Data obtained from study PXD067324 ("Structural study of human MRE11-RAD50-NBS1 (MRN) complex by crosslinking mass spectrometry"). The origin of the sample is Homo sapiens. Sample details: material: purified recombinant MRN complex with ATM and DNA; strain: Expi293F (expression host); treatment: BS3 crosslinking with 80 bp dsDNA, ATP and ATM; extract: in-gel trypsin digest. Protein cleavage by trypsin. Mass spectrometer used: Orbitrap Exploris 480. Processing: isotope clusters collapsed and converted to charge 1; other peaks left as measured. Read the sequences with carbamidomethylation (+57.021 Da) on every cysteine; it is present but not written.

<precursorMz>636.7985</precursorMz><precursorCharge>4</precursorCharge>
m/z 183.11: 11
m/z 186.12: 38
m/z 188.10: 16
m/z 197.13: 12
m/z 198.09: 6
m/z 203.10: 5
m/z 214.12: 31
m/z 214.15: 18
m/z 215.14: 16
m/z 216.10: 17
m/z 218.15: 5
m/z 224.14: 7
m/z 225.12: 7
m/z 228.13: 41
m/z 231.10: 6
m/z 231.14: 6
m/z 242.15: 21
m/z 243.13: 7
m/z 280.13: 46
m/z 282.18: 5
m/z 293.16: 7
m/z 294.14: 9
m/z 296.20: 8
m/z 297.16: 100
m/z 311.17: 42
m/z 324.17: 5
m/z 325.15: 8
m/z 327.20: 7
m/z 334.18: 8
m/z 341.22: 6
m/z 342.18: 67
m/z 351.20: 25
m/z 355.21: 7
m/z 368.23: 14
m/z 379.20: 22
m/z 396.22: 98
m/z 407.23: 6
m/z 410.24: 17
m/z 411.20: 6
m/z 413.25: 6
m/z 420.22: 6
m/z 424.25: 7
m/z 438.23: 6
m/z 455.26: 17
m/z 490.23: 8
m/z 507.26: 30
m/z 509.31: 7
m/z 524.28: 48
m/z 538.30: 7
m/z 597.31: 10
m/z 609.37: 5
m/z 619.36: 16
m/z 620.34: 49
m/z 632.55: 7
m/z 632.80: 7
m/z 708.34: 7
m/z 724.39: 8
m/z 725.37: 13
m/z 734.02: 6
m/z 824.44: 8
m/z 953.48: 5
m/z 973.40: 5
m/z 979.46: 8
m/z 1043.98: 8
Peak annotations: 188.10: a2, 198.09: b2-H2O, 216.10: b2, 218.15: y2, 355.21: y3, 597.31: y5, 632.55: parent-NH3^4+, 632.80: parent-NH3^4+ isotope, 708.34: y6-NH3, 725.37: y6, 734.02: y17^3+, 824.44: y7, 953.48: y8, 979.46: y15^2+, 1043.98: y16^2+
Ranking:
* NTELEEWLRQEM[Dioxidation]EVQNQHAK (0.20)
* NTELEEW[Dioxidation]LRQEMEVQNQHAK (0.15)
Observed mass: 2543.165 Da